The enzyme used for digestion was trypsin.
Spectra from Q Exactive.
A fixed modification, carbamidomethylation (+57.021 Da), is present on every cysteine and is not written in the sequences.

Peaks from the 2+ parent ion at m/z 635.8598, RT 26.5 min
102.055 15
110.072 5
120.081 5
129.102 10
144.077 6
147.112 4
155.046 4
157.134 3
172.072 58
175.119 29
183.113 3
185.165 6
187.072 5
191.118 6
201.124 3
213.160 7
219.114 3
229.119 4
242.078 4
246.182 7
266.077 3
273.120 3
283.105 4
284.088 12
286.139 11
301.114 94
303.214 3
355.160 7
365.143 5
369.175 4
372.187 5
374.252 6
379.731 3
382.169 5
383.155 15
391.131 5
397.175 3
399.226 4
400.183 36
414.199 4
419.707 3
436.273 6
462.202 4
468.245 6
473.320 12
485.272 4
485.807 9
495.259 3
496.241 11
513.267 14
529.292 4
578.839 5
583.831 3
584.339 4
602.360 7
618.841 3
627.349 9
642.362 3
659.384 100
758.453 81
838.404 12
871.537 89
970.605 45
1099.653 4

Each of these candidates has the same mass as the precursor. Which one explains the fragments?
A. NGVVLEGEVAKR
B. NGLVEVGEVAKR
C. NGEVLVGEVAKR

Choice C (NGEVLVGEVAKR). Match counts for b and y ions: 9 for A, 12 for B and 18 for C.

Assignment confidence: almost certain
Ion assignments: y1 = 175.119 | y2 = 303.214 | y3 = 374.252 | y4 = 473.320 | y5 = 602.360 | y6 = 659.384 | y7 = 758.453 | y7²⁺ = 379.731 | y8 = 871.537 | y8²⁺ = 436.273 | y9 = 970.605 | y9²⁺ = 485.807 | y10 = 1099.653 | y11²⁺ = 578.839 | b2 = 172.072 | b3 = 301.114 | b4 = 400.183 | b5 = 513.267 | y6-NH3 = 642.362 | b2-NH3 = 155.046 | b3-H2O = 283.105 | b3-NH3 = 284.088 | b4-H2O = 382.169 | b4-NH3 = 383.155 | b5-H2O = 495.259 | b5-NH3 = 496.241 | a2 = 144.077 | a3 = 273.120 | a4 = 372.187 | a5 = 485.272 | parent-NH3²⁺ = 627.349 | int VL-CO = 185.165 | int GE = 187.072 | int EV-CO = 201.124 | int VL = 213.160 | int EV = 229.119 | int GEV = 286.139 | int GEVL = 399.226 | imm E = 102.055